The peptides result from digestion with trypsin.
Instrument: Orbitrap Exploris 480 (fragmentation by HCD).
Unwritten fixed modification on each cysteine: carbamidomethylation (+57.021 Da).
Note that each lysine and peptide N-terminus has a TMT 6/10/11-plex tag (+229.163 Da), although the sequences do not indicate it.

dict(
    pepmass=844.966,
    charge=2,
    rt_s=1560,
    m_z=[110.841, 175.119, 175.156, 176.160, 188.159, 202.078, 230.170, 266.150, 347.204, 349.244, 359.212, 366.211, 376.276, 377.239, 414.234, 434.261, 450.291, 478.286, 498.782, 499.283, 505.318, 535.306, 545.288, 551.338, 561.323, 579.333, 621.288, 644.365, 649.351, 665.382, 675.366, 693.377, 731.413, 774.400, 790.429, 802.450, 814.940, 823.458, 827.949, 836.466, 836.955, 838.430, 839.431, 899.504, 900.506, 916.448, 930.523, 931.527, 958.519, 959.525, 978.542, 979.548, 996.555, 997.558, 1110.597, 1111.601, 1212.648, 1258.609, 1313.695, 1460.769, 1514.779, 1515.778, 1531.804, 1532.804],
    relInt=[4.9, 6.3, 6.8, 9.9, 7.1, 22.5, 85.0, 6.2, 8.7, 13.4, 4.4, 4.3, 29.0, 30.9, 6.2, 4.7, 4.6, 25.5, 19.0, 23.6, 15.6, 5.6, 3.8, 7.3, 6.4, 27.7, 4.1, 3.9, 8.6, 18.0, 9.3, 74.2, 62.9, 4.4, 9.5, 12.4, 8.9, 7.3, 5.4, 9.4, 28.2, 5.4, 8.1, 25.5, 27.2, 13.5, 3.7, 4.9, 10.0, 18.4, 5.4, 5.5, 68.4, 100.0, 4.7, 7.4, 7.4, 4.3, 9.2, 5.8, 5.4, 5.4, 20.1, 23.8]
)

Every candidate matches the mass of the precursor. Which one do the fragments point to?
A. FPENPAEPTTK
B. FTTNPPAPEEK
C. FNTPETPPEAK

(B)

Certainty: 99%
What each peak is: {"230.170": "whole tag", "266.150": "PPA internal", "349.244": "a1", "376.276": "y1", "377.239": "b1", "450.291": "a2", "478.286": "b2", "498.782": "y7++", "499.283": "y7++ iso1", "505.318": "y2", "551.338": "a3", "561.323": "b3-H2O", "579.333": "b3", "621.288": "PPAPEE internal", "665.382": "a4", "675.366": "b4-H2O", "693.377": "b4", "731.413": "y4", "790.429": "b5", "802.450": "y5", "899.504": "y6", "900.506": "y6 iso1", "930.523": "a7", "958.519": "b7", "978.542": "y7-H2O", "979.548": "y7-H2O iso1", "996.555": "y7", "1110.597": "y8"}